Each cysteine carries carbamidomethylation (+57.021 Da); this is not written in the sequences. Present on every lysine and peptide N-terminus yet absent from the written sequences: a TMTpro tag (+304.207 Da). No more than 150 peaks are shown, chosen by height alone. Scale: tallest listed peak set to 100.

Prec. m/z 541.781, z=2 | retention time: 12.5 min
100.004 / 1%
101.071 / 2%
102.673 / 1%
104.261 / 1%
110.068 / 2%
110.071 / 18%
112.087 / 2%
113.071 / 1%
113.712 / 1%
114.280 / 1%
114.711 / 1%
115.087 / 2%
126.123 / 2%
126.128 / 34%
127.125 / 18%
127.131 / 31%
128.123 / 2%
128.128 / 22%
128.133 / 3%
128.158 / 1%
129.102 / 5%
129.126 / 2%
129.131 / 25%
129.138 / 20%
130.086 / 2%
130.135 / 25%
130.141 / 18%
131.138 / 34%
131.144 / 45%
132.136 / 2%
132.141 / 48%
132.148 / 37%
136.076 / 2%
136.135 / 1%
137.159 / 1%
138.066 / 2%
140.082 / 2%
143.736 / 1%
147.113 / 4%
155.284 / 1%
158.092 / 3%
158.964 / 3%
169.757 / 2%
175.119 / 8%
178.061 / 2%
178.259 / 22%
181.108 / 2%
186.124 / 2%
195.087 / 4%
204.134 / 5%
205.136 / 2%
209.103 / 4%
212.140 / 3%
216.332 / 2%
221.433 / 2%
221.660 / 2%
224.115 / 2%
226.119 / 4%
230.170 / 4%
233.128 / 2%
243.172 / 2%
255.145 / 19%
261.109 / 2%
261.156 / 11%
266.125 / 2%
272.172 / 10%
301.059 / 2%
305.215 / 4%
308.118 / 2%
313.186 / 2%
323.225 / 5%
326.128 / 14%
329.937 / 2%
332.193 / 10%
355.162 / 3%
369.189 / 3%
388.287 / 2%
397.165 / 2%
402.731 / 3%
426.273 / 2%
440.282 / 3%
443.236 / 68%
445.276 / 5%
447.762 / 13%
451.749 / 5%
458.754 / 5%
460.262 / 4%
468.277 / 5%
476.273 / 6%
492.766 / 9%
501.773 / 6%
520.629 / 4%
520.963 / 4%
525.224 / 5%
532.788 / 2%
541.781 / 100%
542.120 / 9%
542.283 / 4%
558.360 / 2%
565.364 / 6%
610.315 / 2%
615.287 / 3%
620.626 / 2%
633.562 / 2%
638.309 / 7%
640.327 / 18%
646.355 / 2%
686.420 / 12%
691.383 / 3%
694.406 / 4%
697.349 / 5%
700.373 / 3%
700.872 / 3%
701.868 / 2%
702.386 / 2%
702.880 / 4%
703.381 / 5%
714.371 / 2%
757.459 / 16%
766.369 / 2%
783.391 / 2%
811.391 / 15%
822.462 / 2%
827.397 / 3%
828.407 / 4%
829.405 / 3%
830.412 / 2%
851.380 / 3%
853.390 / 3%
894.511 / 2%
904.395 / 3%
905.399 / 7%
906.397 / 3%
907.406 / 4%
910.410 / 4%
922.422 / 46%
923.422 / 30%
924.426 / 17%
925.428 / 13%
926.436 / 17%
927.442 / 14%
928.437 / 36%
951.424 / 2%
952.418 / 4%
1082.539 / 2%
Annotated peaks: 112.087 [immonium R-NH3], 126.123 [tag reporter], 126.128 [tag reporter], 127.125 [tag reporter], 127.131 [tag reporter], 128.123 [tag reporter], 128.128 [tag reporter], 128.133 [tag reporter], 129.126 [tag reporter], 129.131 [tag reporter], 129.138 [tag reporter], 130.135 [tag reporter], 130.141 [tag reporter], 131.138 [tag reporter], 131.144 [tag reporter], 132.136 [tag reporter], 132.141 [tag reporter], 132.148 [tag reporter], 136.076 [immonium Y], 158.092 [y1-NH3], 175.119 [y1], 255.145 [y2-NH3], 272.172 [y2], 305.215 [tag ion], 369.189 [y3-NH3], 440.282 [a1], 443.236 [y4], 468.277 [b1], 541.781 [parent++], 542.283 [parent++ isotope], 615.287 [y6], 640.327 [b3], 697.349 [b4], 783.391 [a5], 811.391 [b5]
Likeliest peptide: YGDGNPR
Posterior probability: 95%
Modified residues: only the fixed ones | Formula: C40[13C]7H72N12[15N]2O15 | Matched intensity: 53% | Bonds covered: 5 of 6 | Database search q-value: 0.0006 | Protein: Amino acid permease/ SLC12A domain-containing protein (Q8C6Y2) | Precursor neutral mass: 1081.547 Da

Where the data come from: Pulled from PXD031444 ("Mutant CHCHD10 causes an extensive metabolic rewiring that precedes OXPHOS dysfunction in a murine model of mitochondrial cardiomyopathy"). The sample is from Mus musculus. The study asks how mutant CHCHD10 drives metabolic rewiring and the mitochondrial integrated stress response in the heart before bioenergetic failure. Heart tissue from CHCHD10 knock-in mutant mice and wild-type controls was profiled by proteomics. Sample details: material: heart. The proteins underwent trypsin digestion. Which instrument and fragmentation? Orbitrap Fusion Lumos and HCD.